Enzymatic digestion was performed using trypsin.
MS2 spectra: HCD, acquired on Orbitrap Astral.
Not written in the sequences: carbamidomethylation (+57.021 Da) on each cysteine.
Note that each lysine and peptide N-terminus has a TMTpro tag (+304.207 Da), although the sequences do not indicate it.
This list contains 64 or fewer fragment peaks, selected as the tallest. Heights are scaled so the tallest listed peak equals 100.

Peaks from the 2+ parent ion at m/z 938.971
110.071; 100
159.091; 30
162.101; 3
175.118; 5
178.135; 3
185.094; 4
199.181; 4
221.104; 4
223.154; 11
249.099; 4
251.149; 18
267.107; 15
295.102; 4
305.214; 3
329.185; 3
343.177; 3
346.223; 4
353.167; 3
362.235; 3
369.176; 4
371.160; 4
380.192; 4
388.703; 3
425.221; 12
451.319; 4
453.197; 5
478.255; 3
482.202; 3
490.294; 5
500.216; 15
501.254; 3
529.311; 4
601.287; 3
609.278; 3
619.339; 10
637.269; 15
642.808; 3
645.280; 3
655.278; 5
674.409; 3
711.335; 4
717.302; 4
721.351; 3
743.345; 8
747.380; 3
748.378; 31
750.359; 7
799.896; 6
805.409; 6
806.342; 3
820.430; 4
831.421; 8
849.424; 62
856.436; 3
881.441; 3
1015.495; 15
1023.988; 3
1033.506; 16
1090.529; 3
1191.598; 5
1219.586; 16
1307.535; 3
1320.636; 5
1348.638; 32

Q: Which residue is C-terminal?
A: F = phenylalanine.

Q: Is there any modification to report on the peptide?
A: No, none.

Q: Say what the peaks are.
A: {"529.311": "y4", "362.235": "b1", "490.294": "b2", "619.339": "b3", "748.378": "b4", "849.424": "b5", "1033.506": "b7", "1219.586": "b8", "1348.638": "b9", "743.345": "b10^2+", "799.896": "b11^2+", "856.436": "b12^2+", "831.421": "b5-18", "1015.495": "b7-18", "1191.598": "a8", "1320.636": "a9", "223.154": "internal HI-28", "249.099": "internal EH-18", "251.149": "internal HI", "267.107": "internal EH", "380.192": "internal EHI", "500.216": "internal PSWE", "637.269": "internal PSWEH", "750.359": "internal PSWEHI", "110.071": "immonium H", "159.091": "immonium W", "305.214": "tag ion"}

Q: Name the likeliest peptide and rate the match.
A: GQEETPSWEHILF - almost certain

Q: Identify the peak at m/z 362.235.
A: m/z 362.235 is b1: the first residue (G), charge 1+.

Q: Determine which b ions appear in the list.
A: b1, b2, b3, b4, b5, b7, b8, b9, b10, b11 and b12.

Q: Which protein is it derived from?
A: 5'(3')-deoxyribonucleotidase, cytosolic type (NT5C, Q8TCD5), residues 151 to 163.

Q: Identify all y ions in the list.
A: y4.